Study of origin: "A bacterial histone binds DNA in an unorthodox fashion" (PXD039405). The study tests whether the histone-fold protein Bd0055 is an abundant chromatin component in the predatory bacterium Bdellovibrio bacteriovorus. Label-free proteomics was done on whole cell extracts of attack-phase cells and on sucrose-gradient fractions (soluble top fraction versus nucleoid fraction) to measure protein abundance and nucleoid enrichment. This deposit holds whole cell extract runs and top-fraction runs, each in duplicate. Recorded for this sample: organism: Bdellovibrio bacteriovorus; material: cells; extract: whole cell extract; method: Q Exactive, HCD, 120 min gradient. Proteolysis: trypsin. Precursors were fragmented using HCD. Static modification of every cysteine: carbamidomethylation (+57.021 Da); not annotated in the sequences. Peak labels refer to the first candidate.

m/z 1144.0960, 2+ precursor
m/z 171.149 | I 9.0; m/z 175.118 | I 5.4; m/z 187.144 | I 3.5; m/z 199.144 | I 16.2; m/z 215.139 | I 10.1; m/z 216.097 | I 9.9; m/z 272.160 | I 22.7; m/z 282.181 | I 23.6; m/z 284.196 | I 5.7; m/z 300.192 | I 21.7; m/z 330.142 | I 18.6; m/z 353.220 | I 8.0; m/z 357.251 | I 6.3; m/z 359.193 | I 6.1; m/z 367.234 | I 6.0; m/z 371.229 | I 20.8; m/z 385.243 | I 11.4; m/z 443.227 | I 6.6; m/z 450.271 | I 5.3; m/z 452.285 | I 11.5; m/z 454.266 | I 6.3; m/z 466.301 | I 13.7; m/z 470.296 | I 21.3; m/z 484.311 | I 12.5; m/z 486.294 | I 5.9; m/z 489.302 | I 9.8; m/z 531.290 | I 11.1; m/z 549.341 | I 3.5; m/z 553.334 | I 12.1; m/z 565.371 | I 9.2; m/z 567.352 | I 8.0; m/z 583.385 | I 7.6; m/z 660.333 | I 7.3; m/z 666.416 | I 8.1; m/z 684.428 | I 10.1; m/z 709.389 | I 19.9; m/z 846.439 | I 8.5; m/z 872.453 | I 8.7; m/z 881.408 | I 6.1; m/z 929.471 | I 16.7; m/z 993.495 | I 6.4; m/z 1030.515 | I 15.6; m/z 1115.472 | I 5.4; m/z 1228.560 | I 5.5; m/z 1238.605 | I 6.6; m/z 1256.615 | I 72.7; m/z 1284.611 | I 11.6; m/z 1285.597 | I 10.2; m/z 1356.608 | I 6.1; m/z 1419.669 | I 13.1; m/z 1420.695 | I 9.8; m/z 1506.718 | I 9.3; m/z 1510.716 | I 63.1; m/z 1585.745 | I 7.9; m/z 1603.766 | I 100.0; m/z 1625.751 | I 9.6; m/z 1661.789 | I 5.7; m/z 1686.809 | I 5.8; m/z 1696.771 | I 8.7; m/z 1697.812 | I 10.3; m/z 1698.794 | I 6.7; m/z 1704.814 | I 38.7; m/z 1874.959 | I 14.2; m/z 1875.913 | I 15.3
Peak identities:
489.302  y4
709.389  y6
872.453  y7
929.471  y8
1030.515  y9
1256.615  y11
1419.669  y12
1506.718  y13
1603.766  y14
1704.814  y15
199.144  b2
300.192  b3
470.296  b5
583.385  b6
684.428  b7
359.193  y3-NH3
1238.605  y11-H2O
1585.745  y14-H2O
1686.809  y15-H2O
282.181  b3-H2O
452.285  b5-H2O
565.371  b6-H2O
666.416  b7-H2O
171.149  a2
187.144  internal-TL-CO
215.139  internal-TL
272.160  internal-TLG
284.196  internal-LGI
371.229  internal-VTLG
385.243  internal-TLGI
Peptide candidates:
- VVTLGITPSYPETGYGYIQTK (confidence 0.99)
Modifications: none; Chemical formula: C106H163N23O33; Calculated mass: 2286.1784 Da; Mass error: -0.4 ppm; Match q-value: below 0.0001; Protein's organism: Bdellovibrio bacteriovorus; Order not fixed by the main ion series: L4-G5, P11-E12, G16-Y17, I18-K21